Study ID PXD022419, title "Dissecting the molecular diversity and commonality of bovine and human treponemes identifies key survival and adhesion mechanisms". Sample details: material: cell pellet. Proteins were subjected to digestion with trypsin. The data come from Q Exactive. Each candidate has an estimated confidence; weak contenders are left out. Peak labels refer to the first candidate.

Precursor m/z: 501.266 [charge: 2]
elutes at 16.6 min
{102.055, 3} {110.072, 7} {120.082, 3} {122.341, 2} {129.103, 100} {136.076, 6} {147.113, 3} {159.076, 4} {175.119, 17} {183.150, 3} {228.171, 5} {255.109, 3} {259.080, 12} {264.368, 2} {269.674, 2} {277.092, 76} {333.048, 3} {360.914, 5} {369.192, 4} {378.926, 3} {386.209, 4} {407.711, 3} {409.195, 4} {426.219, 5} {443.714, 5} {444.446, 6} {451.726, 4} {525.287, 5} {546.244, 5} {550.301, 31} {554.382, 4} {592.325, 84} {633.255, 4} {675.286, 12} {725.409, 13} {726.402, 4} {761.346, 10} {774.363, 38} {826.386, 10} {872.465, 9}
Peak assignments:
- Imm-E, 102.055
- y_1+, 175.119
- b_2+, 228.171
- y_3-NH3+, 369.192
- y_3+, 386.209
- y_7++, 451.726
- y_4+, 546.244
- y_5+, 675.286
- y_6+, 774.363
Matches:
* VKVEC(cam)PNR 0.99
Modified residues: carbamidomethylation on C5
Intensity explained: 18%
Bond coverage: 6 of 7
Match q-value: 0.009
From protein: Uncharacterized protein (HMPREF9195_00522, A0AA87NUL4)
Position in protein: 415-422
Neutral mass: 1000.517 Da
Stretches of unproven order: P6-N7